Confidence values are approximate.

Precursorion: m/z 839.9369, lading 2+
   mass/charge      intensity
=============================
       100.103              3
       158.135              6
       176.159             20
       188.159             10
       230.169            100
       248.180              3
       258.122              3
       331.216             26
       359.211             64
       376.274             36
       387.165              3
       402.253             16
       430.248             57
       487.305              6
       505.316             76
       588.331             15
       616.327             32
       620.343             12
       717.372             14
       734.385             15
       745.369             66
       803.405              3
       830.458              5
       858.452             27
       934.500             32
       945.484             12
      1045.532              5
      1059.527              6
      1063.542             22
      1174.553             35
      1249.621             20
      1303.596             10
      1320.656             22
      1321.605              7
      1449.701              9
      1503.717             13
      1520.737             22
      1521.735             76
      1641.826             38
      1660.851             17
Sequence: (tmt)-EAWELSNDEK(tmt)
Conf.: very strong, 99%
PTMs: a TMT 6/10/11-plex tag on the N-terminus and a TMT 6/10/11-plex tag on K10; Molecular formula: C68[13C]8H117N15[15N]2O25; Theoretical neutral mass: 1677.8616 Da; Explained intensity: 77%; Backbone bonds with an ion: 9 of 9; Protein: peptidylprolyl isomerase (NEMVEDRAFT_v1g183679, A7RZA5); Protein positions: 259-268; Organism: Nematostella vectensis; Precursor neutral mass: 1677.859 Da; Residues whose order the peaks leave open: none
Peak assignments: 230.169: cleaved tag, 505.316: y2, 745.369: b4, 359.211: b1, 430.248: b2, 376.274: y1, 1174.553: b8, 616.327: b3, 934.500: y6, 858.452: b5, 331.216: a1, 1063.542: y7, 1320.656: y9, 1249.621: y8, 402.253: a2, 588.331: a3, 734.385: y4, 717.372: a4, 620.343: y3, 945.484: b6, 1303.596: b9, 487.305: y2-H2O, 1059.527: b7, 830.458: a5, 1045.532: y7-H2O, 387.165: int AWE, 258.122: int AW, 803.405: y5-H2O

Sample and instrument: Sampled organism(s): Nematostella vectensis. Experimental condition: material: decellularized mesoglea (extracellular matrix). Proteins were cut into peptides with trypsin. What were the spectra measured on? Q Exactive.